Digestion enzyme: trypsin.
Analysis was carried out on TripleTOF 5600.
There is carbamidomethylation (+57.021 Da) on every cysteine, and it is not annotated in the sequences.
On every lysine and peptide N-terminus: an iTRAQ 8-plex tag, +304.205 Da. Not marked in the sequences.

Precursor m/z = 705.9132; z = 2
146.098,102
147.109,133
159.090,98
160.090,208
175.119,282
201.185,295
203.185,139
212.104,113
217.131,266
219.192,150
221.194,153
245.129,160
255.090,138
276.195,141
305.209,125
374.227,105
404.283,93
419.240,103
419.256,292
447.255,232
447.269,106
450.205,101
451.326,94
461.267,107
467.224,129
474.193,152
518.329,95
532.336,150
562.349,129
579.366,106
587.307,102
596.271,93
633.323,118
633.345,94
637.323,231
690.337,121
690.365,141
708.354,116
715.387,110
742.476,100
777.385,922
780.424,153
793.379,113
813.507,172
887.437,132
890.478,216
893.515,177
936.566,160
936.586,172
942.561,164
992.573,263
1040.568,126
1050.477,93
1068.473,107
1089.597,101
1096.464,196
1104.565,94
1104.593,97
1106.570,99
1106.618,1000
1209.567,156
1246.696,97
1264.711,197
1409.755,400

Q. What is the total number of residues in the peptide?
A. Number of residues: 9.

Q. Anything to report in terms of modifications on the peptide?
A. No, there is none to report.

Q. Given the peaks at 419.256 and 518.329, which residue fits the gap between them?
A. Taking the difference yields 99.073, in agreement with valine (V), residue mass 99.068.

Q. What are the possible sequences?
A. NVLVTLYER
Certainty: 99%

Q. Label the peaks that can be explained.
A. 419.256 b1 | 175.119 y1 | 992.573 y8 | 447.255 y7 2+ | 893.515 y7 | 813.507 b5-H2O | 780.424 y6 | 467.224 y3 | 450.205 y3-NH3 | 518.329 b2

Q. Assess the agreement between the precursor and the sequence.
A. Using the theoretical m/z of 705.9165, one obtains an error of -4.7 ppm.

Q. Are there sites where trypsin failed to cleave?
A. None.